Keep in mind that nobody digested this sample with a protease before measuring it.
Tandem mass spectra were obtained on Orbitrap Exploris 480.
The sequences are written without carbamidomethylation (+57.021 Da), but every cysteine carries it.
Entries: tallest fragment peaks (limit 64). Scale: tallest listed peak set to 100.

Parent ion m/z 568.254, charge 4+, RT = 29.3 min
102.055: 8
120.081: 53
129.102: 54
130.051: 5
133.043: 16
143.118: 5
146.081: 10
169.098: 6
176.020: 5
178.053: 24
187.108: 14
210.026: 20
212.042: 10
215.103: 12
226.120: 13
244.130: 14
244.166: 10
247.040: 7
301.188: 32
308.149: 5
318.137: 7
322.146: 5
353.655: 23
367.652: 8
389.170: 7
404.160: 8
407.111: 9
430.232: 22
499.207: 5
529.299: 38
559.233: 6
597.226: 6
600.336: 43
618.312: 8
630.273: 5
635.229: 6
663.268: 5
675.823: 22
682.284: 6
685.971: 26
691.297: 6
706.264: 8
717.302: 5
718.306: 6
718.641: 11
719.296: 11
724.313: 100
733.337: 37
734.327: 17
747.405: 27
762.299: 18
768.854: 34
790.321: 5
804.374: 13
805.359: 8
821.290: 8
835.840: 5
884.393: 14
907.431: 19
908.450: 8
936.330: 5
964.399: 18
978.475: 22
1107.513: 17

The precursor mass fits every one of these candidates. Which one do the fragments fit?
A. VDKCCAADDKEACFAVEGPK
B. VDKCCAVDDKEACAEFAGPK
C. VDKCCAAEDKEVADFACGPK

Answer A: VDKCCAADDKEACFAVEGPK. Ion types: b and y; matched: 23 for A, 11 for B and 12 for C.

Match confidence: 99%
Fragment annotation:
imm E 102.055
imm F 120.081
y1-18 129.102
imm C(cam) 133.043
a2 187.108
b2 215.103
int DK 244.130
y2 244.166
y3 301.188
b6^2+ 367.652
int DKC 404.160
y4 430.232
y5 529.299
y6 600.336
y11^2+ 618.312
y12^2+ 675.823
b12^2+ 682.284
y18^3+ 685.971
y19^3+ 724.313
y13^2+ 733.337
y7 747.405
b13^2+ 762.299
y14^2+ 768.854
y15^2+ 804.374
b14^2+ 835.840
y16^2+ 884.393
y8 907.431
y17^2+ 964.399
y9 978.475
y10 1107.513